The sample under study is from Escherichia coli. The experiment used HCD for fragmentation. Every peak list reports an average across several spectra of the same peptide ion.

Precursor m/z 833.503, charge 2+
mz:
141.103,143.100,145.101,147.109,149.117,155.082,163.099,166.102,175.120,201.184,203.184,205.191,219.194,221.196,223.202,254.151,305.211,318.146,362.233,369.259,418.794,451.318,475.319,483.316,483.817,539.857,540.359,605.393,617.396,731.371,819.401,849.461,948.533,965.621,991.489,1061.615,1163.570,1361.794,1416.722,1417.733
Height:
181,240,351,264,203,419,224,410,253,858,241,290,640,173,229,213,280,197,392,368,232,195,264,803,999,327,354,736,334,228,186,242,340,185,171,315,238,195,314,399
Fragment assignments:
451.318 → y1 +K(+304.21)
605.393 → y3 +PG
362.233 → b1 +(+304.21)-G
475.319 → b2 +I
849.461 → b6
948.533 → b7 +V
1061.615 → b8 +L
305.211 → tag ion
Proposed peptide: (+304.21)-GISTEGVLPGK(+304.21)
Estimated probability: 0.99
Calculated monoisotopic mass: 1664.9922 Da | Explained intensity: 21% | Backbone bonds with an ion: 6 of 10 | Source protein: L-serine dehydratase 2 (sdaB, P30744) | Position in protein: 223-233 | Protein's organism: Escherichia coli | Residues whose order the peaks leave open: S3-G6, P9-G10